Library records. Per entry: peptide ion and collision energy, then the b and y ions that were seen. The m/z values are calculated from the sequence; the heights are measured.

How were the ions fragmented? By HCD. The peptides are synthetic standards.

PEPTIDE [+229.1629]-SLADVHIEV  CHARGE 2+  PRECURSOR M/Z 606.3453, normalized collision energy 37
317.202 3 b1
360.213 1 y3
426.742 63 b6^2+
430.286 3 b2
483.285 4 b7^2+
497.272 3 y4
501.323 4 b3
547.806 7 b8^2+
596.340 1 y5
616.350 89 b4
715.419 100 b5
852.478 8 b6

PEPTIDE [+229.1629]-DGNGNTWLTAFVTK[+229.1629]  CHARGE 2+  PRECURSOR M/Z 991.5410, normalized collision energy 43
345.197 79 b1
376.276 95 y1
402.219 27 b2
477.323 100 y2
516.262 48 b3
573.283 31 b4
576.392 41 y3
687.326 82 b5
723.460 34 y4
788.374 91 b6
794.497 24 y5
895.545 27 y6
974.453 44 b7
1008.629 12 y7
1087.537 24 b8
1188.585 16 b9
1194.708 4 y8
1259.622 11 b10
1406.690 5 b11

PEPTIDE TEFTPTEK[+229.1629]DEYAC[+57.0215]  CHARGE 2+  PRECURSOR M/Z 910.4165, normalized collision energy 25
179.048 43 y1
231.098 57 b2
250.086 21 y2
378.166 46 b3
413.149 18 y3
479.214 43 b4
671.313 100 y9^2+
721.837 36 y10^2+
785.877 11 b11^2+
795.371 11 y11^2+
821.396 11 b12^2+
1014.476 11 y6
1341.619 36 y9

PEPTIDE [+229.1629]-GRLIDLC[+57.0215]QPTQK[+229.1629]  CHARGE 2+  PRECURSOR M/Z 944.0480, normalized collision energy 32
376.276 28 y1
443.293 9 b2
504.334 12 y2
593.334 3 b8^2+
669.461 9 b4
692.384 4 b10^2+
702.435 41 y4
756.414 4 b11^2+
784.488 100 b5
830.493 6 y5
897.572 5 b6
990.524 7 y6
1057.603 4 b7
1103.608 60 y7
1185.661 15 b8
1218.635 9 y8
1511.820 6 b11

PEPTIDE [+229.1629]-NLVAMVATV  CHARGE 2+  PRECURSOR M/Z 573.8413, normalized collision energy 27
118.086 4 y1
219.134 47 y2
290.171 7 y3
389.239 1 y4
457.297 3 b2
556.366 11 b3
627.403 44 b4
758.443 100 b5
857.512 59 b6
928.549 49 b7
1029.596 2 b8